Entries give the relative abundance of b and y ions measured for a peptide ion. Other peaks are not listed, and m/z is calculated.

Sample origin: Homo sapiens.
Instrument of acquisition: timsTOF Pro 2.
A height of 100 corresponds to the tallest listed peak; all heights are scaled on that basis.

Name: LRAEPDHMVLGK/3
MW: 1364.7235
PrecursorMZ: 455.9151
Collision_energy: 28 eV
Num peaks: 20
204.134 21 y2
270.192 12 b2
317.218 19 y3
341.230 18 b3
342.697 27 y6++
400.210 25 y7++
410.209 53 b7++
416.287 36 y4
448.737 19 y8++
470.272 69 b4
475.729 50 b8++
525.263 41 b9++
547.327 26 y5
581.805 30 b10++
610.316 11 b11++
682.352 100 b6
684.386 6 y6
799.413 11 y7
819.411 28 b7
950.451 21 b8

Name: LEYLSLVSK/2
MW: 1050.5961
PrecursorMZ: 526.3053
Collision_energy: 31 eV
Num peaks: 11
234.145 36 y2
243.134 23 b2
333.213 42 y3
406.197 48 b3
446.297 30 y4
519.281 15 b4
533.329 94 y5
606.313 14 b5
646.413 29 y6
809.477 100 y7
938.519 22 y8

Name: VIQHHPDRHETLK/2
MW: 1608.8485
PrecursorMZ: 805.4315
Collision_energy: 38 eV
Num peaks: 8
341.218 88 b3
361.245 100 y3
478.277 19 b4
490.287 40 y4
615.336 25 b5
783.447 88 y6
995.527 63 y8
1132.586 44 y9

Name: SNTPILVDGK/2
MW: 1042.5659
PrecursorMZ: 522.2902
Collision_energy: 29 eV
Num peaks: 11
202.082 31 b2
204.134 40 y2
303.130 27 b3
319.161 90 y3
400.183 14 b4
418.230 69 y4
513.267 67 b5
531.314 62 y5
644.398 43 y6
741.451 100 y7
842.498 40 y8

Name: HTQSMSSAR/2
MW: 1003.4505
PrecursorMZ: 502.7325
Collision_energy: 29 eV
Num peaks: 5
239.114 95 b2
420.220 76 y4
638.293 100 y6
766.351 63 y7
867.399 68 y8